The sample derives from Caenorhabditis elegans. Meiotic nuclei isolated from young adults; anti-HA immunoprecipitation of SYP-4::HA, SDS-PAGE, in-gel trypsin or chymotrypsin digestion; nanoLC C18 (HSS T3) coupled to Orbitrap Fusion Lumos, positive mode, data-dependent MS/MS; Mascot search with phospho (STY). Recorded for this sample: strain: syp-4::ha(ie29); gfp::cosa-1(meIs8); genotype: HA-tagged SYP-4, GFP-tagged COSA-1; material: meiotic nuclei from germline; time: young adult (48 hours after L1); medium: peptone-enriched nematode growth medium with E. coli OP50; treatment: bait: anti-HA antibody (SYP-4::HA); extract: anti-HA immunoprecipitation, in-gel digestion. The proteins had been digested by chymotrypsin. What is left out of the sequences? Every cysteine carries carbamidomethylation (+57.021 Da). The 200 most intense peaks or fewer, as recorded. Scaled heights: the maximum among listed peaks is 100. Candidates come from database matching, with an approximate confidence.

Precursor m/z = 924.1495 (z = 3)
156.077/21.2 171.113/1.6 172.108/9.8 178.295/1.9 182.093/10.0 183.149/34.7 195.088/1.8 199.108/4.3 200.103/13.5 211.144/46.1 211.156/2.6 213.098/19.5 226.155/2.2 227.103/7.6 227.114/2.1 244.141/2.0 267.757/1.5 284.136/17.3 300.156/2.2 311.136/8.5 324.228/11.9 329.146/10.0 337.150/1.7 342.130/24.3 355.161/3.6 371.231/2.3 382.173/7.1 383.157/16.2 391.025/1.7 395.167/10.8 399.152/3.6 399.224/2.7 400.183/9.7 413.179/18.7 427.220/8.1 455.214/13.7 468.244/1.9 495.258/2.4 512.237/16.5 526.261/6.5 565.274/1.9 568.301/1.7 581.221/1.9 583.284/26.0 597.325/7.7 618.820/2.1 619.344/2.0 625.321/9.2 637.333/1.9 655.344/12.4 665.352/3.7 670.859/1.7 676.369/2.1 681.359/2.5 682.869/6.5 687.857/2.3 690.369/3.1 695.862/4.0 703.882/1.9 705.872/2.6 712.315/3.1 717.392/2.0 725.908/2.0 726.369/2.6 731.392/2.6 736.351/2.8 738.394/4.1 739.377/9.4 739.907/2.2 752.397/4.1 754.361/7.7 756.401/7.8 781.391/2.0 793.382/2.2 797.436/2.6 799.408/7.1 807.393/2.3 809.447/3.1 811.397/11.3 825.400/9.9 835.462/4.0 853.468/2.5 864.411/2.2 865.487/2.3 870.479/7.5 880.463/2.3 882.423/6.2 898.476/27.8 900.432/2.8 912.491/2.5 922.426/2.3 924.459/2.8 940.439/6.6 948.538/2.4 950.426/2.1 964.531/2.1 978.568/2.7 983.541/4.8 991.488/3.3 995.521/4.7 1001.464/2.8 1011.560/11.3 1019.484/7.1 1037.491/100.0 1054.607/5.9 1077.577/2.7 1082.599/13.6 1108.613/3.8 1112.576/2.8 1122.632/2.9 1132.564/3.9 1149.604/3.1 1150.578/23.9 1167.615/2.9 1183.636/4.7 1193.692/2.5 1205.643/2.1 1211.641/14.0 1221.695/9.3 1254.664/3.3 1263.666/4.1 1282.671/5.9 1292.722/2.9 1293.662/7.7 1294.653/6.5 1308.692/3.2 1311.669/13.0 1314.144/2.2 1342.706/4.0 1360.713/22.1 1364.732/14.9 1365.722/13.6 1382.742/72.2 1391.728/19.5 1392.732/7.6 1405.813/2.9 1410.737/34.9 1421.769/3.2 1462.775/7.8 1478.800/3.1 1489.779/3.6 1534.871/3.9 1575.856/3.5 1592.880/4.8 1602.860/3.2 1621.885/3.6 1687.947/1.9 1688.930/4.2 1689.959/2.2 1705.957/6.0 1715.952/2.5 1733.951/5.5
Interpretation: QAEAISRPKGESGVPILPEDIGIEAGH
Probability correct: 0.99
Not ruled out: nothing close
Modifications: none; Theoretical neutral mass: 2769.4297 Da; Mass error: -1.1 ppm; From protein: Probable RNA 3'-terminal phosphate cyclase-like protein (ZK1127.5, Q23400); Location: 254-280; Organism: Caenorhabditis elegans; Precursor neutral mass: 2769.427 Da; Residues whose order the peaks leave open: Q1-A2, I5-R7, P8-E11, S12-G13, D20-I21
Marked peaks:
y1: 156.077
y2: 213.098
y3: 284.136
y4: 413.179
y5: 526.261
y6: 583.284
y8: 811.397
y9: 940.439
y10: 1037.491
y11: 1150.578
y12: 1263.666
y13: 1360.713
b2: 200.103
b3: 329.146
b4: 400.183
b7: 756.401
b11: 1167.615
b13: 1311.669
b14: 1410.737
b14²⁺: 705.872
b17: 1733.951
y2-H2O: 195.088
y4-H2O: 395.167
y6-H2O: 565.274
y8-H2O: 793.382
y9-H2O: 922.426
y10-H2O: 1019.484
y11-H2O: 1132.564
y13-H2O: 1342.706
b2-H2O: 182.093
b3-H2O: 311.136
b4-H2O: 382.173
b4-NH3: 383.157
b5-H2O: 495.258
b7-H2O: 738.394
b7-NH3: 739.377
b9-NH3: 964.531
b11-H2O: 1149.604
b12-H2O²⁺: 618.820
b13-H2O: 1293.662
b15-H2O: 1489.779
b16-H2O: 1602.860
b17-H2O: 1715.952
a2: 172.108
a14: 1382.742
a17: 1705.957
int IG: 171.113
int PI-CO: 183.149
int PE-CO: 199.108
int PI: 211.144
int PK: 226.155
int PE: 227.103
int SR: 244.141
int GIE: 300.156
int PIL: 324.228
int PED: 342.130
int DIGI: 399.224
int LPED: 455.214
int PEDIG: 512.237
int PEDIGI: 625.321
int PILPED: 665.352